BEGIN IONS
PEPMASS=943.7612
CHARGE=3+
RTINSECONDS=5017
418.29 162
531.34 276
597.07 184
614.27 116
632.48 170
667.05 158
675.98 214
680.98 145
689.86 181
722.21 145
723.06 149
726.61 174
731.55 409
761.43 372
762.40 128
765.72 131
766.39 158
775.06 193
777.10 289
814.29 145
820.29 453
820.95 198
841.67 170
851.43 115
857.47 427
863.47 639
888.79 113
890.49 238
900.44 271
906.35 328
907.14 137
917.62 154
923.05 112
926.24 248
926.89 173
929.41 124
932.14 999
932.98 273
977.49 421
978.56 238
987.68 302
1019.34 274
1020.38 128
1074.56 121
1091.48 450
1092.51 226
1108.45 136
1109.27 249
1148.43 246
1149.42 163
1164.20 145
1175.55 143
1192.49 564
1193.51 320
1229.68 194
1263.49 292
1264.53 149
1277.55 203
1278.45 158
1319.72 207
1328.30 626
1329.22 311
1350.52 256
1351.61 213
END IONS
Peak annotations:
y3 +KDR	418.29
y4 +I	531.34
y6 +TE	761.43
y7 +E	890.49
y8 +S	977.49
y9 +N	1091.48
y10 +T	1192.49
y11 +A	1263.49
y11++	632.48
y12 +S	1350.52
y12++	675.98
y13++ +T	726.61
y14++ +T	777.10
y17++ +YEE	987.68
y19++ +NK	1108.45
y21++ +NQ	1229.68
y21+++	820.29
y22+++ +E	863.47
b5	614.27
b8 +NKY	1019.34
b9 +E	1148.43
b10 +E	1277.55
b11++ +T	689.86
b16++	926.89
b23++	1328.30
y10-NH3	1175.55
b12-H2O++	731.55
b5-NH3 or y10++	597.07
y16++ or y23+++	906.35
y6 isotope	762.40
y8 isotope	978.56
b8 isotope	1020.38
y9 isotope	1092.51
b9 isotope	1149.42
y10 isotope	1193.51
y11 isotope	1264.53
b10 isotope	1278.45
y12 isotope	1351.61
Candidate: [Acetyl]-AEENQNKYEETTSATNSETEIKDR (prob. 99%)
PTMs: acetylation on the N-terminus; Molecular formula: C114H181N33O51; Theoretical neutral mass: 2828.2584 Da; Bond coverage: 18 of 23; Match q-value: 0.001; Observed mass: 2828.262 Da

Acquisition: The sample comes from Lathyrus oleraceus. Experimental condition: strain: k-8274 (cv. Vendevil, highly responsive); material: root; treatment: Rhizobium leguminosarum bv. viciae RCAM 1026 + arbuscular mycorrhizal fungi; time: 4 weeks growth; medium: non-sterile soil. The peptides come from proteins digested with trypsin. Fragmentation was carried out by CID, with LTQ Orbitrap as the instrument. Fragment m/z values are accurate only to about 0.5.